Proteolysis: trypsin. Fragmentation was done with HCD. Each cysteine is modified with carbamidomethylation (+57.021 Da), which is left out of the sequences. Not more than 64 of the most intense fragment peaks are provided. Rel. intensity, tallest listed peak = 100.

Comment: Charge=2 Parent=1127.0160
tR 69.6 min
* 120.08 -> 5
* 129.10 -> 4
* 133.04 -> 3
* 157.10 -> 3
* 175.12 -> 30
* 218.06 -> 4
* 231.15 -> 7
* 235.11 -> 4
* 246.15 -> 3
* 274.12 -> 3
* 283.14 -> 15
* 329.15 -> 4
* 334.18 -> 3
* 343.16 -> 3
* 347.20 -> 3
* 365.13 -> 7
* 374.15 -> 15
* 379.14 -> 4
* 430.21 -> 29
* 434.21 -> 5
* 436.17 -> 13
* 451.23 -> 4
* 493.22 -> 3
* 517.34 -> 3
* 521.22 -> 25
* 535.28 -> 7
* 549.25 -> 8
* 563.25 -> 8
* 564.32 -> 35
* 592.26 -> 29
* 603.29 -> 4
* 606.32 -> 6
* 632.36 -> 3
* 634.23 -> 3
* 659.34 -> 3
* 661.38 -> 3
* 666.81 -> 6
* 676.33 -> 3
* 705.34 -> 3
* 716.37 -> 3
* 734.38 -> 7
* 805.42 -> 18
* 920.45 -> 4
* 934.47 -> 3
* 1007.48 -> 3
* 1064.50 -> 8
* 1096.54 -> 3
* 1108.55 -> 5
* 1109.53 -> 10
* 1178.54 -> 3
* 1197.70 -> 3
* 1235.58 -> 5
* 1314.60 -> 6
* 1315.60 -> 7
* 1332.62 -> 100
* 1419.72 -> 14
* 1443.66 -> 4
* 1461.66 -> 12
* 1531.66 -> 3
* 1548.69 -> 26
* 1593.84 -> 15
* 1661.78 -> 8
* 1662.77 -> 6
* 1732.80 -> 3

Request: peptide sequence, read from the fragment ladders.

A precursor at m/z 1127.0160 with charge 2+ means a neutral mass of 2252.017 Da.

y series (read from the C-terminus; start 19.018, water plus a proton):
y1 175.12: +156.10 = R
y2 246.15: +71.03 = A
y3 347.20: +101.05 = T
y5 535.28: +188.08 = perhaps G + M, or S + T (order unknown)
y6 606.32: +71.04 = A
y(n) 734.38: +128.06 = perhaps Q, or A + G (order unknown)
y(n) 805.42: +71.04 = A
y(n) 920.45: +115.03 = D
y(n) 1007.48: +87.03 = S
y(n) 1064.50: +57.02 = G
y(n) 1178.54: +114.04 = N
y(n) 1235.58: +57.04 = G
y(n) 1332.62: +97.04 = P
y(n) 1461.66: +129.04 = E
y(n) 1548.69: +87.03 = S
y(n) 1661.78: +113.09 = L/I
y(n) 1732.80: +71.02 = A
Interval from the last y ion to the full peptide (MH+): 520.22 = an unread stretch

The b series goes from the N-terminus, and its starting value is a proton (1.007):
b(n) 157.10: +156.09 = perhaps R, or G + V (order unknown)
b(n) 374.15: +217.05 = perhaps C(+57.02) + G (order unknown)
b(n) 521.22: +147.07 = F
b(n) 592.26: +71.04 = A
b(n) 705.34: +113.08 = L/I

Partial sequence: <gap 156.09><gap 217.05>FALSEPGNGSDA<gap 128.06>A<gap 188.08>TAR. Each L may be isoleucine.

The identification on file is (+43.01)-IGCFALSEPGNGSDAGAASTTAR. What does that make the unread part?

Gap 156.09 -> (+43.01)-I (156.090)
Gap 217.05 -> GC(+57.02) (217.052)
Gap 128.06 -> GA (128.059)
Gap 188.08 -> ST (188.080)
Peptide mass: 2252.013 Da (calculated).

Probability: 0.99
Ions assigned:
| m/z | ion |
|---|---|
| 120.08 | immonium F |
| 129.10 | a1 |
| 133.04 | immonium C(cam) |
| 157.10 | b1 |
| 175.12 | y1 |
| 218.06 | internal GC |
| 246.15 | y2 |
| 347.20 | y3 |
| 365.13 | internal GCF |
| 374.15 | b3 |
| 379.14 | internal CFA |
| 436.17 | internal GCFA |
| 493.22 | a4 |
| 521.22 | b4 |
| 535.28 | y5 |
| 592.26 | b5 |
| 606.32 | y6 |
| 659.34 | y7-H2O |
| 666.81 | y15 2+ |
| 705.34 | b6 |
| 716.37 | y8-H2O |
| 734.38 | y8 |
| 805.42 | y9 |
| 920.45 | y10 |
| 1007.48 | y11 |
| 1064.50 | y12 |
| 1178.54 | y13 |
| 1235.58 | y14 |
| 1314.60 | y15-H2O |
| 1315.60 | y15-NH3 |
| 1332.62 | y15 |
| 1443.66 | y16-H2O |
| 1461.66 | y16 |
| 1531.66 | y17-NH3 |
| 1548.69 | y17 |
| 1661.78 | y18 |
| 1732.80 | y19 |